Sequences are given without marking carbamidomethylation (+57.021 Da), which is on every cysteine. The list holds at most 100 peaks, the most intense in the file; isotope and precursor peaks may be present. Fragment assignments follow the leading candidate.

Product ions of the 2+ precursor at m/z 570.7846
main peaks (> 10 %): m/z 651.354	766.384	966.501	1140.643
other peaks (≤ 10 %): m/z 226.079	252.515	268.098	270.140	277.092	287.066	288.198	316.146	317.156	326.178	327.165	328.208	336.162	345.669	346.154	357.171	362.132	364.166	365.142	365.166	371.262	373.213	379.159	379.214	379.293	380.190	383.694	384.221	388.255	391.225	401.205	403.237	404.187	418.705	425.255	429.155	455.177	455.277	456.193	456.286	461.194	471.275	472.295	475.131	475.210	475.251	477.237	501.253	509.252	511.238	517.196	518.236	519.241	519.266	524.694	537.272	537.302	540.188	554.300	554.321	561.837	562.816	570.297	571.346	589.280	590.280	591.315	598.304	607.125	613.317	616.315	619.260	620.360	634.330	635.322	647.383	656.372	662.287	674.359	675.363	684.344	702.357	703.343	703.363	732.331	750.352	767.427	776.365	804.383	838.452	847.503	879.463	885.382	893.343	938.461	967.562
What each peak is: 651.354 -> y5; 766.384 -> y6; 966.501 -> y8; 879.463 -> y7; 554.300 -> y4; 383.694 -> y6++; 326.178 -> y5++; 537.272 -> y4-NH3; 316.146 -> int SLD; 425.255 -> y3; 634.330 -> y5-NH3; 380.190 -> int EHL; 357.171 -> b4-H2O; 288.198 -> y2
Matches:
1. SSSLDPEHLR	99%
Modifications: none; Chemical formula: C47H77N15O18; Calculated monoisotopic mass: 1139.5571 Da; Error: -2.1 ppm; Share of listed intensity explained: 52%; Bonds covered: 7 of 9; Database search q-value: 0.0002

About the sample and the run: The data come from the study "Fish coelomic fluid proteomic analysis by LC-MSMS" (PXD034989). The peptides come from proteins digested with trypsin. The data come from timsTOF Pro.